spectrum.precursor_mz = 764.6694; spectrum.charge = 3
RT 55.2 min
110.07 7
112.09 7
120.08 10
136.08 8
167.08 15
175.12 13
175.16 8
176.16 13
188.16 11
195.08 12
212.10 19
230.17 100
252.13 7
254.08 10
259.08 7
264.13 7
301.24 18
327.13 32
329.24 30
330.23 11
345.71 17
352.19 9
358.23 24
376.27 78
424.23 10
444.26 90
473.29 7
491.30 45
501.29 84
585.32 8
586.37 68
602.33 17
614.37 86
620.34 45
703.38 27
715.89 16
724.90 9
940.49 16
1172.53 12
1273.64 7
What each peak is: 212.10 is int. PN | 230.17 is whole tag | 301.24 is a1 | 327.13 is int. PND | 329.24 is b1 | 376.27 is y1 | 444.26 is b2 | 473.29 is a3 | 491.30 is y2 | 501.29 is b3 | 586.37 is a4 | 602.33 is y3-H2O | 614.37 is b4 | 620.34 is y3 | 703.38 is y4-CH4SO | 940.49 is b7
Rank 1: [TMT6plex]-VDGIPNDS[Phospho]SDSEM[Oxidation]EDK[TMT6plex] (35%); or [TMT6plex]-VDGIPNDSSDS[Phospho]EM[Oxidation]EDK[TMT6plex] (35%); or [TMT6plex]-VDGIPNDSS[Phospho]DSEM[Oxidation]EDK[TMT6plex] (30%)
Protein: 3'-5' RNA helicase YTHDC2 (YTHDC2, Q9H6S0) | Position in protein: 1082-1097 | Protein's organism: Homo sapiens | Measured neutral mass: 2290.986 Da

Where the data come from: The sample analysed here came from Homo sapiens. Recorded for this sample: material: biliary tract cancer cells; strain: KKU-100; time: 30 min; extract: Fe(III)-IMAC phosphopeptide enrichment. Protein cleavage by trypsin. Note that the instrument was Q Exactive.